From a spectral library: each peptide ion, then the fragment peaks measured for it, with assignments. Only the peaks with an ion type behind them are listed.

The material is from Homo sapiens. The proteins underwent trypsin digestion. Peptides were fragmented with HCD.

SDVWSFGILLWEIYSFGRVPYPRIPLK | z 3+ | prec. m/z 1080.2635
120.082,5 [imm F] 159.093,79 [imm W]
203.068,16 [b2] 256.110,4 [internal-WS-H2O]
258.163,6 [internal-VW-CO] 274.120,6 [internal-WS]
274.143,5 [a3] 286.157,11 [internal-VW]
292.132,4 [internal-SFG] 302.137,38 [b3]
460.223,7 [a4] 488.218,24 [b4]
547.255,5 [a5] 557.239,9 [b5-H2O]
575.251,18 [b5] 761.329,5 [b7-H2O]
765.466,6 [y13++] 779.342,8 [b7]
846.992,7 [y14++] 874.412,4 [b8-H2O]
892.429,8 [b8] 903.533,12 [y15++]
904.032,14 [y15++ 13C] 968.054,17 [y16++]
983.613,9 [y8] 1005.512,4 [b9]
1061.097,49 [y17++] 1117.638,42 [y18++]
1165.672,4 [y19-NH3++] 1174.181,61 [y19++]
1230.732,16 [y20++] 1259.245,67 [y21++]
1332.774,36 [y22++] 1333.275,68 [y22++ 13C]
1376.289,54 [y23++] 1376.792,100 [y23++ 13C]
1469.333,16 [y24++] 1469.831,34 [y24++ 13C]
Reliability: secure, 99%

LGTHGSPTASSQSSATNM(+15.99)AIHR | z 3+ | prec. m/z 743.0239
110.071,28 [imm H] 157.061,13 [internal-SS-H2O]
171.113,16 [b2] 175.072,16 [internal-SS]
175.119,75 [y1] 195.088,12 [internal-HG]
198.088,12 [internal-SQ-H2O] 216.098,56 [internal-SQ]
285.120,23 [internal-SSQ-H2O] 295.152,15 [y2-NH3]
303.131,17 [internal-SSQ] 312.178,100 [y2]
357.178,11 [internal-SPTA] 379.194,13 [y6++]
381.225,20 [a4] 402.705,24 [b9-H2O++]
409.221,26 [b4] 411.708,18 [b9++]
425.262,52 [y3] 429.716,11 [y7++]
446.220,41 [b10-H2O++] 455.226,26 [b10++]
466.241,25 [b5] 496.299,49 [y4]
525.279,12 [a6] 535.262,27 [b6-H2O]
553.274,89 [b6] 553.767,15 [b12-H2O++]
579.336,30 [y5-CH4SO] 643.335,28 [y5]
693.379,41 [y6-CH4SO] 733.363,41 [b8-H2O]
751.373,32 [b8] 757.379,48 [y6]
794.427,98 [y7-CH4SO] 804.400,30 [b9-H2O]
822.412,82 [b9] 858.427,77 [y7]
865.465,48 [y8-CH4SO] 891.435,44 [b10-H2O]
909.443,55 [b10] 929.462,41 [y8]
952.497,50 [y9-CH4SO] 996.472,26 [b11]
999.468,11 [y9-NH3] 1016.495,65 [y9]
1039.529,97 [y10-CH4SO] 1086.503,12 [y10-NH3]
1103.527,77 [y10] 1124.526,16 [b12]
1231.585,17 [y11]
Reliability: secure, 99%

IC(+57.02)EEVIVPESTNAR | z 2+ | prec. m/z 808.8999
102.055,3 [imm E] 133.043,7 [imm C(cam)]
175.120,7 [y1] 213.160,4 [internal-VI]
227.103,3 [internal-PE] 229.119,3 [internal-EV]
246.127,6 [a2] 259.092,6 [internal-EE]
262.085,4 [internal-C(+57.02)E-CO] 274.122,24 [b2]
290.081,19 [internal-C(+57.02)E] 340.151,4 [internal-EEV-H2O]
342.204,4 [internal-EVI] 358.162,10 [internal-EEV]
401.112,4 [internal-C(+57.02)EE-H2O] 403.164,11 [b3]
419.123,34 [internal-C(+57.02)EE] 471.245,3 [internal-EEVI]
518.192,24 [internal-C(+57.02)EEV] 532.208,14 [b4]
548.279,18 [y5] 603.282,6 [a5]
631.276,12 [b5] 756.362,3 [y7-H2O]
757.348,9 [y7-NH3] 774.375,100 [y7]
873.443,45 [y8] 986.527,46 [y9]
1085.595,17 [y10] 1214.641,8 [y11]
1343.681,12 [y12]
Reliability: secure, 99%